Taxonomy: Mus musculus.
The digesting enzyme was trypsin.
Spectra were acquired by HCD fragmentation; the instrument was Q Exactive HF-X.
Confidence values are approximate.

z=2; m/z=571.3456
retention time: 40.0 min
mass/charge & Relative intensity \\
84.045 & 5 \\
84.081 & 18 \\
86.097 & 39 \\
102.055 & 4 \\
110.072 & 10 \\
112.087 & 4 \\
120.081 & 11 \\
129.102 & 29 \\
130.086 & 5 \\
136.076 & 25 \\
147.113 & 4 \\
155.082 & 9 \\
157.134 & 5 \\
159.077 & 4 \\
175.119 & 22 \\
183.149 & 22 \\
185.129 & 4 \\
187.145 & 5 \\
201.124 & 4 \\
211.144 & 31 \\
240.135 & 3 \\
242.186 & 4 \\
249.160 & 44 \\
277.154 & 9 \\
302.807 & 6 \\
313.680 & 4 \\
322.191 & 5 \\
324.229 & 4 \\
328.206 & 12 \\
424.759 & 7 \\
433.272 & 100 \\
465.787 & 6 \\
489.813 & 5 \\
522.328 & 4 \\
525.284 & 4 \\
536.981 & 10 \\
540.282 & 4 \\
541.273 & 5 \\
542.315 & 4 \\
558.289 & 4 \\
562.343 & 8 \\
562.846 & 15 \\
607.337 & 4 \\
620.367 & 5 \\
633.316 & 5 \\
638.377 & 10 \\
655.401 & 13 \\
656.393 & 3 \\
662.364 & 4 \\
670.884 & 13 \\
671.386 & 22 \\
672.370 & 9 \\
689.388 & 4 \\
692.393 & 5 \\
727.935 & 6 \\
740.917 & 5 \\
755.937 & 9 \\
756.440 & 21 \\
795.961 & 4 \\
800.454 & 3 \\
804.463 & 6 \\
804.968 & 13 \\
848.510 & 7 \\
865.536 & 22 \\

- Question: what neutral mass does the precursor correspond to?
  The neutral mass is 1140.677 Da, from (m/z − 1.00728) × 2.

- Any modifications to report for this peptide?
  No, there is none to report.

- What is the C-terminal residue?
  That is arginine (R).

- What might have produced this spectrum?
  YIPLPQRVR, probable

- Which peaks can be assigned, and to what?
  Q-NH3 immonium (84.045), L/I immonium (86.097), R-NH3 immonium (112.087), Y immonium (136.076), y1 (175.119), internal IP-CO (183.149), internal IP (211.144), a2 (249.160), b2 (277.154), internal IPL (324.229), y5^2 (328.206), y7-NH3^2 (424.759), y7^2 (433.272), y8^2 (489.813), precursor-H2O^2 (562.343), y5-NH3 (638.377), y5 (655.401), y7-NH3 (848.510), y7 (865.536)